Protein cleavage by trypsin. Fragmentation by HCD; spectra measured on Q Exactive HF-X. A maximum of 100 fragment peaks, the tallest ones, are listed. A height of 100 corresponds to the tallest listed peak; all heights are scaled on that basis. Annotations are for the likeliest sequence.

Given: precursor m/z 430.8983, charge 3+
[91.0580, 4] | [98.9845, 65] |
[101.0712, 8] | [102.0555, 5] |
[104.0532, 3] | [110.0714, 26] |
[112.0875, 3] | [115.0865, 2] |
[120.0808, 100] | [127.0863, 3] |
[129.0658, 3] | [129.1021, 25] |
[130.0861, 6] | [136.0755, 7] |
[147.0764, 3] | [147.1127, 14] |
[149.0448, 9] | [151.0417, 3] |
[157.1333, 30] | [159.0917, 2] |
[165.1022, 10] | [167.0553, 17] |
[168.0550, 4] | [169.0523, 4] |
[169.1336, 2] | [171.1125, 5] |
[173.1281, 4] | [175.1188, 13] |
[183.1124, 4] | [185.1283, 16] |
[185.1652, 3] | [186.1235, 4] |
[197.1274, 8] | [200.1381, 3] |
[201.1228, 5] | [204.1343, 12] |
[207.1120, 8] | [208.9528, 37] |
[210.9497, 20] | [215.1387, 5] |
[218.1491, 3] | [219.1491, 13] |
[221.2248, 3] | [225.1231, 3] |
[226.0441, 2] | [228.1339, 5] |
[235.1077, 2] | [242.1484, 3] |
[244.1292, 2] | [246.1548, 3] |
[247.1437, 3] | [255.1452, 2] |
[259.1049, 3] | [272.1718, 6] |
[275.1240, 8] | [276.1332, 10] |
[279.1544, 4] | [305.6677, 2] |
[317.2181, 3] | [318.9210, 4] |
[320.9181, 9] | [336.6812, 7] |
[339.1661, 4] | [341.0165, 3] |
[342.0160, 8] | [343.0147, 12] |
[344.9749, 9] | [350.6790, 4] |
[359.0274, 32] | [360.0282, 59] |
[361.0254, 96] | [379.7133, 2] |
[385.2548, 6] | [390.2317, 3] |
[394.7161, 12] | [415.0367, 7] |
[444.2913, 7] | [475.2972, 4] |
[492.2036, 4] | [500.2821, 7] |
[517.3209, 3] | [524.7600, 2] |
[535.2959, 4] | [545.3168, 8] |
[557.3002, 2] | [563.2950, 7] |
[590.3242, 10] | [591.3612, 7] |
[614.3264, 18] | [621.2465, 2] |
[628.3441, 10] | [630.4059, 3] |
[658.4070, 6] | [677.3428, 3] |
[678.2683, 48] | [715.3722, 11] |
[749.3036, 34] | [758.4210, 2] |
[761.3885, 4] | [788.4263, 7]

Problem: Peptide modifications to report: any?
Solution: Negative.

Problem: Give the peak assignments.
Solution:
| m/z | ion |
|---|---|
| 147.11 | y_1 |
| 475.30 | y_4 |
| 590.32 | y_5 |
| 788.43 | y_7 |
| 394.72 | y_7++ |
| 276.13 | b_2 |
| 129.10 | y_1-H2O |
| 130.09 | y_1-NH3 |
| 259.10 | b_2-NH3 |
| 101.07 | immonium Q |
| 112.09 | immonium R-NH3 |
| 120.08 | immonium F |

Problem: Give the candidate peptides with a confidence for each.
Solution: FQLNPTDTARK
Match confidence: 98%
Another precursor seems to contribute: FSQDLPR [z=2] - y_1 175.12, b_2 235.11, y_2 272.17, y_3 385.25, y_4 500.28, y_5 628.34, y_6 715.37